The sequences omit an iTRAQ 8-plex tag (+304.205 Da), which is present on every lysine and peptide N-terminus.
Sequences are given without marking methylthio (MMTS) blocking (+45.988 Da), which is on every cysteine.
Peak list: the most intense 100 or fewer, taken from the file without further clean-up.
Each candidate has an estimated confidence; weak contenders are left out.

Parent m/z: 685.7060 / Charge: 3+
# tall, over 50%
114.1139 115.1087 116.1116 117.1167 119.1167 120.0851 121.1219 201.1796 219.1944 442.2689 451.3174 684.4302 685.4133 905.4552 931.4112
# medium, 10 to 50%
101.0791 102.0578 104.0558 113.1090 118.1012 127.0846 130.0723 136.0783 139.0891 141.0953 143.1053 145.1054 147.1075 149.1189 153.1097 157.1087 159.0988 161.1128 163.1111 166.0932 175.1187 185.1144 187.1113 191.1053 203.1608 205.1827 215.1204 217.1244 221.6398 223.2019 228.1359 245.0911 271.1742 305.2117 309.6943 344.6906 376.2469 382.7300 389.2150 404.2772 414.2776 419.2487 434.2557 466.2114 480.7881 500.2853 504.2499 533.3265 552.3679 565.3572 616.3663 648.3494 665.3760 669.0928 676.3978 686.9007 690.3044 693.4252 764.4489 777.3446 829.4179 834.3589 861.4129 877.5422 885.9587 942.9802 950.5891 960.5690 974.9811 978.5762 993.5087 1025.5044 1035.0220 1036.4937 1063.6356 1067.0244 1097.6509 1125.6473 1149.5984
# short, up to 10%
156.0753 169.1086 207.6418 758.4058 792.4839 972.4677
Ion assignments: imm M = 104.0558; reporter ion = 113.1090; reporter ion = 114.1139; reporter ion = 115.1087; reporter ion = 116.1116; reporter ion = 117.1167; reporter ion = 118.1012; reporter ion = 119.1167; reporter ion = 121.1219; tag ion = 305.2117; b1 = 434.2557; y1 = 451.3174; b2 = 533.3265; y2 = 565.3572; b3 = 648.3494; y3-NH3 = 676.3978; y3 = 693.4252; y4 = 792.4839; b5 = 905.4552; b6 = 1036.4937; b7 = 1149.5984
Proposed peptide: EVDEQMINVQNK
Probability correct: 90%
Other possibilities: EVDEQMLNVQNK, probability 10%
These differ only by I and L, which have the same mass.
Modified residues: only the fixed ones
Elemental formula: C73[13C]14H147N23[15N]2O29S

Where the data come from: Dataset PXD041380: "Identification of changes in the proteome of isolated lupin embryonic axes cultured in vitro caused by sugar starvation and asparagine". The study covers Lupinus albus and Lupinus mutabilis. The sample: material: embryonic axes; time: 96 h in vitro culture; medium: Heller medium. Enzyme: trypsin. Spectrometer: Q Exactive.